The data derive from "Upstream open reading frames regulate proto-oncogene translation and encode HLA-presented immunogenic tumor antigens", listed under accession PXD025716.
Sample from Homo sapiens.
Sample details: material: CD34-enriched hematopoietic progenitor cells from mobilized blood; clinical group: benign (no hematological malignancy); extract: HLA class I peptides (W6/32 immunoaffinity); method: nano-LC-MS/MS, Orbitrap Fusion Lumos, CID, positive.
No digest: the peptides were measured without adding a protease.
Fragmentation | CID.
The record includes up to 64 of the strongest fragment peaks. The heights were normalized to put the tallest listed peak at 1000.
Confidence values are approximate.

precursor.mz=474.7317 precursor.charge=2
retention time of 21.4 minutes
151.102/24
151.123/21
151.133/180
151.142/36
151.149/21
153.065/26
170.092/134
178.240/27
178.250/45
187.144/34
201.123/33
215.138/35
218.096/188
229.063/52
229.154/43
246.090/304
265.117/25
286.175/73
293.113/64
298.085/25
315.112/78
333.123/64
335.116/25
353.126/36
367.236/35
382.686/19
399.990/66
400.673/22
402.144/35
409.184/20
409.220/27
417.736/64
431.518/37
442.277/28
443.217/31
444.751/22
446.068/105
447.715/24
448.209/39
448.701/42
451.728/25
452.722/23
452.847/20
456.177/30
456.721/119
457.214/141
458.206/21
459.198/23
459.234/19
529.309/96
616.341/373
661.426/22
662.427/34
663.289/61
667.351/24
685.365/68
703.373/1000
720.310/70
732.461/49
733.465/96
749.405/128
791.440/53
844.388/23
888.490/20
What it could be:
1) NMSSSRGPL (confidence 0.99)
Elemental formula: C37H65N13O14S
Theoretical neutral mass: 947.4495 Da
Precursor mass error: -0.7 ppm
Explained intensity: 54%
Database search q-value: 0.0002
Precursor neutral mass: 947.449 Da
Order not shown by the fragments: N1-M2
Assigned peaks: a2 218.10 | b2-NH3 229.06 | y2 229.15 | b2 246.09 | y3 286.18 | b3-H2O 315.11 | b3 333.12 | b8-NH3^2+ 400.67 | b4-H2O 402.14 | b8^2+ 409.18 | y4 442.28 | y5 529.31 | y6 616.34 | b6 663.29 | y7-H2O 685.37 | y7 703.37 | b7 720.31